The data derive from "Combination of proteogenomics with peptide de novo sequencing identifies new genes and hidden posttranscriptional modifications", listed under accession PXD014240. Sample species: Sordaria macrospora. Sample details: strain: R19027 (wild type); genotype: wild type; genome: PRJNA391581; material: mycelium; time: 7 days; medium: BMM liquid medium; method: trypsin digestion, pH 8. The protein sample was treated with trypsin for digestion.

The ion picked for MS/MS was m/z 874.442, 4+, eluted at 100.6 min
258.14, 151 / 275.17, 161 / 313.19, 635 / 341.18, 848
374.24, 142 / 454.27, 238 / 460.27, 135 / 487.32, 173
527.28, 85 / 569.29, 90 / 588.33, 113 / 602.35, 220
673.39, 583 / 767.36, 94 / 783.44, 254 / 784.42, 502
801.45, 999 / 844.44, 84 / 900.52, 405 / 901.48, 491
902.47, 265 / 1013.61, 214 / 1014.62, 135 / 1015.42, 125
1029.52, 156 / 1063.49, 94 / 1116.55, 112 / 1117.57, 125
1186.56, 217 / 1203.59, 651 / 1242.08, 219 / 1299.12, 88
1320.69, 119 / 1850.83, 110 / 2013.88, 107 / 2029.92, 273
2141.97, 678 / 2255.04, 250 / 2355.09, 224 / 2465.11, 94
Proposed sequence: [Acetyl]-ANILDSEAGTELFKHYETEYQLVQADLVQK
Reliability: 90%
Molecular formula: C156H240N38O53
Theoretical neutral mass: 3493.7253 Da
Explained intensity: 54%
Backbone bonds with an ion: 11 of 29
From protein: t-SNARE coiled-coil homology domain-containing protein (SMACR_06984, A0A8S8ZI05)
Residues: 2-31
Protein's organism: Sordaria macrospora
Measured neutral mass: 3493.739 Da
Ions assigned: y2-NH3 258.14, y2 275.17, a3 313.19, b3 341.18, y3 374.24, b4 454.27, y4 487.32, b5 569.29, y5 602.35, y6 673.39, b7-H2O 767.36, y7-H2O 783.44, y7-NH3 784.42, y7 801.45, y8 900.52, y9 1013.61, b21-NH3 2465.11
Likely interfering peptide: LVFTPQQMLNFVSSQGQQQWVR (3+), giving y3 460.27, y4 588.33, y8 1029.52, y9 1116.55, y10 1203.59